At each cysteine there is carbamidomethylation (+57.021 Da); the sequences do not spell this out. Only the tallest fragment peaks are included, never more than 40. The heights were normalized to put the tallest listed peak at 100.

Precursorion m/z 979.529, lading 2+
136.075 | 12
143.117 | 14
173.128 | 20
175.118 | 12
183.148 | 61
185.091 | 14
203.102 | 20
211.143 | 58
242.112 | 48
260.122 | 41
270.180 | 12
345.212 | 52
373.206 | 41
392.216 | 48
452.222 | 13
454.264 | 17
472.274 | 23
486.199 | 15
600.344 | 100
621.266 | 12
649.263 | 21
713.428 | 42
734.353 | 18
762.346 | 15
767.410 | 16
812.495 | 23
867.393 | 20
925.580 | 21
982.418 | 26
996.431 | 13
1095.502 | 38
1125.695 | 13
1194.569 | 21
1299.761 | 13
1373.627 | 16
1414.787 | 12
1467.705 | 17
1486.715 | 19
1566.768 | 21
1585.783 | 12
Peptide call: SIQNTDSSSLLVIPQVTR
Probability correct: 90%
PTMs: none
Chemical formula: C83H144N24O30
Calculated monoisotopic mass: 1957.0480 Da
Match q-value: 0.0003
Organism: Mus musculus
Observed mass: 1957.043 Da
Peptide ends: one end was not made by the enzyme
Residues whose order the peaks leave open: S1-T5, S9-L10, P14-T17
Fragment matches:
136.075 | 12 [none]
143.117 | 14 [none]
173.128 | 20 [a2]
175.118 | 12 [y1]
183.148 | 61 [none]
185.091 | 14 [none]
203.102 | 20 [none]
211.143 | 58 [none]
242.112 | 48 [none]
260.122 | 41 [none]
270.180 | 12 [none]
345.212 | 52 [none]
373.206 | 41 [none]
392.216 | 48 [none]
452.222 | 13 [none]
454.264 | 17 [none]
472.274 | 23 [none]
486.199 | 15 [none]
600.344 | 100 [y5]
621.266 | 12 [none]
649.263 | 21 [none]
713.428 | 42 [y6]
734.353 | 18 [none]
762.346 | 15 [none]
767.410 | 16 [none]
812.495 | 23 [y7]
867.393 | 20 [none]
925.580 | 21 [y8]
982.418 | 26 [none]
996.431 | 13 [none]
1095.502 | 38 [none]
1125.695 | 13 [y10]
1194.569 | 21 [none]
1299.761 | 13 [y12]
1373.627 | 16 [none]
1414.787 | 12 [y13]
1467.705 | 17 [none]
1486.715 | 19 [none]
1566.768 | 21 [none]
1585.783 | 12 [none]

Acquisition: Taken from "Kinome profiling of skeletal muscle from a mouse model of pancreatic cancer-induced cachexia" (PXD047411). Sample origin: Mus musculus. The digest was prepared with trypsin. Measured on Q Exactive HF (HCD).